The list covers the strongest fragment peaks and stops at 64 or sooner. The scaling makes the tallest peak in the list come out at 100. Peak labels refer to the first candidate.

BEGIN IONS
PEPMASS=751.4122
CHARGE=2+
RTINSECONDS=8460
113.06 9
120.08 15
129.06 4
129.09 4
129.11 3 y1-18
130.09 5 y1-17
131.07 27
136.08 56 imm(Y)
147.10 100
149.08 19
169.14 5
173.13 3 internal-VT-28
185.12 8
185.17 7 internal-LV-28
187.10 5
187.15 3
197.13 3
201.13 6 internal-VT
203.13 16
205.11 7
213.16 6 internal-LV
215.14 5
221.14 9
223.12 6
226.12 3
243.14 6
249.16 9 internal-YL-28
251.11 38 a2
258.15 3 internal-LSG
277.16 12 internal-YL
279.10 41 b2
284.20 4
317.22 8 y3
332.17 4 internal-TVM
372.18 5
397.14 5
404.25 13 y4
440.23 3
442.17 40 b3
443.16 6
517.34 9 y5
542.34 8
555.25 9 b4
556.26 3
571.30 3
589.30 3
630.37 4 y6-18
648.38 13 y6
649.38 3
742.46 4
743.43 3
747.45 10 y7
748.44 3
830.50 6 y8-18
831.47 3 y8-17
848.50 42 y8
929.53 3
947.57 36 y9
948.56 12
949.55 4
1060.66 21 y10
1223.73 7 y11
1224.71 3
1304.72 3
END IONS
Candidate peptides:
- DYYLVTVMLSGIK 99%
Modifications: none | Molecular formula: C70H112N14O20S | From protein: Staphylococcal nuclease domain-containing protein 1 (SND1, Q7KZF4) | Taxon: Homo sapiens | Measured neutral mass: 1500.810 Da | Specificity: one end was not made by the enzyme

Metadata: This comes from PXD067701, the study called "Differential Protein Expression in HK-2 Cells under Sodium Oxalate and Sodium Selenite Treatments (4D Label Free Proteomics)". In terms of species, the sample is from Homo sapiens. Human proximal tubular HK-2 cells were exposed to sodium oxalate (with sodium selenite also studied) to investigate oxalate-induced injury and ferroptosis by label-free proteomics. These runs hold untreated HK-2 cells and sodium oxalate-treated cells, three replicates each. Experimental condition: strain: HK-2; material: cells. Protease used: trypsin. Data were collected with HCD fragmentation on Q Exactive.